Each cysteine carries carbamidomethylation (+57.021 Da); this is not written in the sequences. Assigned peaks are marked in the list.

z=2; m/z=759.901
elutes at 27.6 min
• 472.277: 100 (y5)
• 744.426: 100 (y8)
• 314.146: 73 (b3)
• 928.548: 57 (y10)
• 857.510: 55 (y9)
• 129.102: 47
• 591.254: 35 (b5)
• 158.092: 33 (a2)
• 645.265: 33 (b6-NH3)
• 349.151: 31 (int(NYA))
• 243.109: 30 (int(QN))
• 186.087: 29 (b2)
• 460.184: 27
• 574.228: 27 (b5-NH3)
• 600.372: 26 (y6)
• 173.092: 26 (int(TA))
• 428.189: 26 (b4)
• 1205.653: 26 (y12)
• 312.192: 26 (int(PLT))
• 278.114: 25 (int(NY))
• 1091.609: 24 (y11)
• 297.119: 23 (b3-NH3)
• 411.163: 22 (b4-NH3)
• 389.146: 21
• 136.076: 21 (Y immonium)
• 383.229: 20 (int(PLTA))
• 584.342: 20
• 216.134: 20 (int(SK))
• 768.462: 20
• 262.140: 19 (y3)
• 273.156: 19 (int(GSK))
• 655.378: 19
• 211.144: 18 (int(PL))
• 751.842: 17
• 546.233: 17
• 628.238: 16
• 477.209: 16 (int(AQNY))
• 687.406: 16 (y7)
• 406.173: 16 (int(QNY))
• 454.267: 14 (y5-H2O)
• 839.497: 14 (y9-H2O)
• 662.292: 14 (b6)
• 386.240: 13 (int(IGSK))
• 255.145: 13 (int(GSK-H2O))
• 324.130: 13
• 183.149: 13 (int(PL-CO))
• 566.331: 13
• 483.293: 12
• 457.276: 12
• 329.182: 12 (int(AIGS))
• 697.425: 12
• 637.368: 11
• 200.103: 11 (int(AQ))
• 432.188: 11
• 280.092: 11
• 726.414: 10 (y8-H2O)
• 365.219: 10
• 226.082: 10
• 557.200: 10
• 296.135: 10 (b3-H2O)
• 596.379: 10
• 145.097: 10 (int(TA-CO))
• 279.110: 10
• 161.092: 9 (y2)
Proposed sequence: NAQNYAIGSKPLTAA
ID confidence: 99%
Lower-ranked matches: nothing close
Share of listed intensity explained: 76%
Backbone bonds with an ion: 11 of 14
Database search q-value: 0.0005
Specificity: one end was not made by the enzyme
Residues whose order the peaks leave open: N1-A2, P11-L12

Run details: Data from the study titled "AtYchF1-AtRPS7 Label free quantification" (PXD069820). The sample was taken from Arabidopsis thaliana. Conditions of this sample: material: whole seedlings; time: 11 days old. enzyme=trypsin. Mass spectrometer Orbitrap Fusion Lumos, fragmentation HCD.